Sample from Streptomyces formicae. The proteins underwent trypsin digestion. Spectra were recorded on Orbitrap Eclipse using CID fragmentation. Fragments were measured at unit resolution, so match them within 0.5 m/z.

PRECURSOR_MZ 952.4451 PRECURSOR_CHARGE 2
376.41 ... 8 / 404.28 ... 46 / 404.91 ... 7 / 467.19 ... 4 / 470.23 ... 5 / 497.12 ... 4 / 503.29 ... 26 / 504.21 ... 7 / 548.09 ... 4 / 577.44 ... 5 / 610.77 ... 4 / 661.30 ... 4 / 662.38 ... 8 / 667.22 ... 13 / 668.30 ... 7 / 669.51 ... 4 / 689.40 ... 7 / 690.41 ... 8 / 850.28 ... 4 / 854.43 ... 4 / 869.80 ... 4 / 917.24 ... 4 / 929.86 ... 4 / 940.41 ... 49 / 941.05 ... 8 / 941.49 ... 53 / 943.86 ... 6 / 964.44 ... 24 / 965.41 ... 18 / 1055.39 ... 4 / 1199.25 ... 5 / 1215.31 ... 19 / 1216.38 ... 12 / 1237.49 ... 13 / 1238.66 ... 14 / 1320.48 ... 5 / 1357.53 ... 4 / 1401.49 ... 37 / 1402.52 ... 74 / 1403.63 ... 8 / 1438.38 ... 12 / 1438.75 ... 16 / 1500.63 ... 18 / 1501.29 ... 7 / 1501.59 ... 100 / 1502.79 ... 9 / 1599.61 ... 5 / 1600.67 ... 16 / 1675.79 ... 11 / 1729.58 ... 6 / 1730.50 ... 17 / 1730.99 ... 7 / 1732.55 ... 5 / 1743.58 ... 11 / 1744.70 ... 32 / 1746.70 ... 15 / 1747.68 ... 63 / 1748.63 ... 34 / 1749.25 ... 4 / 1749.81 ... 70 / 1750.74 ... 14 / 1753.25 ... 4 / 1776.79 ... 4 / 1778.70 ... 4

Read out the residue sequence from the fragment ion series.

The precursor's neutral mass is 1902.876 Da, given m/z 952.4451 and charge 2+.

The y ions, taken from the C-terminus, build up from water plus a proton (19.018):
y? 467.19: +448.17 = residues left unassigned
y? 667.22: +200.03 = maybe A + E, or L/I + S, or T + V; order not shown
y? 940.41: +273.19 = maybe C(+57.02) + L/I, or S + W; order not shown
y? 1055.39: +114.98 = D
y? 1215.31: +159.92 = C(+57.02)
y? 1401.49: +186.18 = W
y? 1500.63: +99.14 = V
From the final y ion to the full peptide (MH+): 403.25 = V with the terminal +304.21

b ions: N-terminus first, starting mass one proton (1.007):
b1 404.28: +403.27 = V with the terminal +304.21
b2 503.29: +99.01 = V
b3 689.40: +186.11 = W
b5 964.44: +275.04 = maybe C(+57.02) + D, or F + Q, or M(+15.99) + Q; order not shown
b? 1237.49: +273.05 = maybe C(+57.02) + L/I, or S + W; order not shown
b? 1600.67: +363.18 = residues left unassigned
b? 1729.58: +128.91 = E
What is left from the last b ion to MH+ less water: 156.29 = R

From b 1600.67, y 467.19 and the neutral mass: 162.97 = Y

From these steps alone: [TMTpro]-VVWC[Carbamidomethyl]D{273.05}{200.03}YER.

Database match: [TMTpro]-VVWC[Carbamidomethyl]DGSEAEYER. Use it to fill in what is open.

Gap 273.05 -> GSE (273.096)
Gap 200.03 -> AE (200.080)
Total: 1902.874 Da calculated, 1902.876 Da from the precursor.

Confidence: secure
What each peak is: y3 (467.19), y5 (667.22), y8 (940.41), y9 (1055.39), y10 (1215.31), y11 (1401.49), y12 (1500.63), b1 (404.28), b2 (503.29), b3 (689.40), b5 (964.44), b8 (1237.49), b11 (1600.67), b12 (1729.58), a3 (661.30), b2+i (504.21), y5+i (668.30), b5+i (965.41), y10+i (1216.38)